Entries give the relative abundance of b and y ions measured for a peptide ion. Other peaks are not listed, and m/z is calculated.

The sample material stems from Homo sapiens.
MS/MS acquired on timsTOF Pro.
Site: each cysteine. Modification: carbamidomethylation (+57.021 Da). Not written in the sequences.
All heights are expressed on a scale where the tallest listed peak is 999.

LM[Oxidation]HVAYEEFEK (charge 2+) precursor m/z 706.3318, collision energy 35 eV
276.155	911	y2
398.186	450	b3
423.224	505	y3
497.254	999	b4
552.266	538	y4
568.291	582	b5
681.309	758	y5
731.354	274	b6
844.372	538	y6
860.397	538	b7
915.409	790	y7
989.440	110	b8
1014.478	450	y8
1151.537	933	y9
1265.551	252	b10

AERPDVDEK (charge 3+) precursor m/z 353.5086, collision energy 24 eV
276.155	999	y2
357.188	596	b3
391.182	567	y3
429.719	615	y7 2+
454.241	720	b4
494.241	596	y8 2+
569.268	528	b5
605.278	451	y5
668.336	202	b6
702.330	480	y6
783.363	423	b7

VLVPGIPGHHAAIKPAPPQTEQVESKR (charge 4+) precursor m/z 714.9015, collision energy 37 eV
213.160	375	b2
312.228	399	b3
390.246	246	y3
519.289	101	y4
579.386	173	b6
601.312	226	y10 2+
618.357	169	y5
649.839	999	y11 2+
685.357	330	y12 2+
733.884	258	y13 2+
746.416	572	y6
797.931	173	y14 2+
875.458	274	y7
889.992	205	y16 2+
976.506	185	y8
994.040	214	y18 2+
1062.569	326	y19 2+
1139.606	40	y21 2+
1201.617	181	y10
1298.670	89	y11

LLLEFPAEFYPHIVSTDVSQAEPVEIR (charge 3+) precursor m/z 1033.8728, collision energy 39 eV
307.187	977	y5 2+
340.259	640	b3
417.246	494	y3
469.302	898	b4
514.772	505	y9 2+
564.306	573	y10 2+
613.367	584	y5
616.370	999	b5
713.423	943	b6
742.409	292	y6
784.460	539	b7
813.446	618	y7
913.503	146	b8
938.992	629	y17 2+
941.505	292	y8
1020.523	741	y18 2+
1028.537	550	y9
1036.541	707	b18 2+
1080.057	528	b19 2+
1094.058	674	y19 2+
1127.605	505	y10
1144.086	595	b20 2+
1179.604	505	b21 2+
1242.624	449	y22 2+
1242.632	797	y11
1244.126	550	b22 2+
1316.158	382	y23 2+
1320.688	460	b11
1380.679	337	y24 2+

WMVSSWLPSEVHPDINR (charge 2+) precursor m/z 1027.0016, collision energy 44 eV
318.127	999	b2
402.246	274	y3
417.195	725	b3
504.228	369	b4
591.260	535	b5
614.326	630	y5
751.385	523	y6
777.339	143	b6
850.453	928	y7
890.423	250	b7
1163.580	380	y10
1276.664	131	y11
1302.619	916	b11
1636.808	488	y14

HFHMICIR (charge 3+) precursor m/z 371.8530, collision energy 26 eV
285.135	523	b2
288.203	353	y2
415.212	254	y6 2+
422.194	556	b3
448.234	999	y3
553.234	273	b4
561.318	236	y4
692.358	500	y5

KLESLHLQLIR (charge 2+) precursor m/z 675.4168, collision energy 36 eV
288.203	581	y2
371.229	999	b3
401.287	754	y3
458.261	445	b4
529.346	799	y4
571.345	608	b5
642.430	818	y5
708.404	390	b6
779.489	736	y6
821.488	390	b7
892.573	463	y7
949.547	100	b8
979.605	836	y8
1108.647	572	y9
1175.715	200	b10
1221.731	400	y10

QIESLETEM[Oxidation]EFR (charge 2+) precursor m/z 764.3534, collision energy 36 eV
242.150	288	b2
322.187	230	y2
371.193	288	b3
451.230	365	y3
458.225	359	b4
571.309	288	b5
598.265	173	y4
700.351	301	b6
727.308	179	y5
828.356	999	y6
930.441	288	b8
957.398	282	y7
1070.482	480	y8
1157.514	269	y9
1286.557	250	y10

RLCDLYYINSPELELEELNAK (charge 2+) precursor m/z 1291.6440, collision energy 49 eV
332.193	706	y3
545.250	493	b4
574.320	613	y5
658.334	573	b5
984.461	506	b7
1284.668	573	y11
1298.620	466	b10
1371.700	999	y12

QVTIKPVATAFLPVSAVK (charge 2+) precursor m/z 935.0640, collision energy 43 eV
228.134	594	b2
246.181	475	y2
317.218	272	y3
329.182	482	b3
404.250	419	y4
442.266	377	b4
570.361	538	b5
600.372	999	y6
667.414	342	b6
713.456	405	y7
766.482	175	b7
837.519	259	b8
860.524	224	y8
931.561	168	y9
1032.609	510	y10
1103.646	84	y11
1202.714	84	y12
1269.757	168	b12
1299.767	272	y13
1465.878	328	b14

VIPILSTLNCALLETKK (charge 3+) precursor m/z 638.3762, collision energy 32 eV
213.160	432	b2
275.208	388	y2
376.255	336	y3
401.755	768	y7 2+
505.298	291	y4
538.792	999	y9 2+
595.334	425	y10 2+
618.382	373	y5
645.858	425	y11 2+
689.374	507	y12 2+
731.466	455	y6
745.916	671	y13 2+
802.458	492	y14 2+
802.503	395	y7
850.984	977	y15 2+
907.526	171	y16 2+
962.534	388	y8
1076.577	179	y9
1290.709	365	y11